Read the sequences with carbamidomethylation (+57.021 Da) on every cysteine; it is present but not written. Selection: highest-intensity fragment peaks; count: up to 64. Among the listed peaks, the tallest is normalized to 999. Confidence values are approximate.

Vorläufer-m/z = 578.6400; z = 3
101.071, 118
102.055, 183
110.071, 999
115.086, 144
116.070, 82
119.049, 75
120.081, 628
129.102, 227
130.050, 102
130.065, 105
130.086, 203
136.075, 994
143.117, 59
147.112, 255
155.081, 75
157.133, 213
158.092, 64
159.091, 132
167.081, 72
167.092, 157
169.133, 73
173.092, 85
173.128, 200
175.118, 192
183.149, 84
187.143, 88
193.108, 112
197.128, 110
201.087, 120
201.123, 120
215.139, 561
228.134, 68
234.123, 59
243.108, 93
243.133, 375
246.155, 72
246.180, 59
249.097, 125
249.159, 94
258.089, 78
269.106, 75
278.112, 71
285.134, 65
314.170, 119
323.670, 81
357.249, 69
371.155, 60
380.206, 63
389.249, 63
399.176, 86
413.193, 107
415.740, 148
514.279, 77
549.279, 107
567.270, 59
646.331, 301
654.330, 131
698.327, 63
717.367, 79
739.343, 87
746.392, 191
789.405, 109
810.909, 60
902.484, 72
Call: LEAIYNQLFQHMVK
Probability: 0.99
Modifications: none
Formula: C80H124N20O21S
Precursor mass error: +0.6 ppm
Cleavages seen: 9 of 13
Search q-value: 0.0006
Protein's organism: Brugia malayi
Assignments: 147.11 y1+ +K, 246.18 y2+ +V, 514.28 y4+ +HM, 789.41 y6+ +FQ, 902.48 y7+ +L, 654.33 y10++ +YNQ, 746.39 y12++ +AI, 810.91 y13++ +E, 243.13 b2+ +LE, 314.17 b3+ +A, 129.10 y1-H2O+, 130.09 y1-NH3+, 215.14 a2+, 173.09 int(EA-CO), 201.09 int(EA), 243.11 int(NQ), 269.11 int(HM), 278.11 int(YN), 413.19 int(FQH), 101.07 Q immonium, 102.06 E immonium, 110.07 H immonium, 120.08 F immonium, 136.08 Y immonium

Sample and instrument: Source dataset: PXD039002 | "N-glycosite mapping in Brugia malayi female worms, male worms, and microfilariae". The sample was sourced from Brugia malayi. Enzyme used for proteolysis: trypsin. Fragment spectra were generated by HCD and measured on Q Exactive.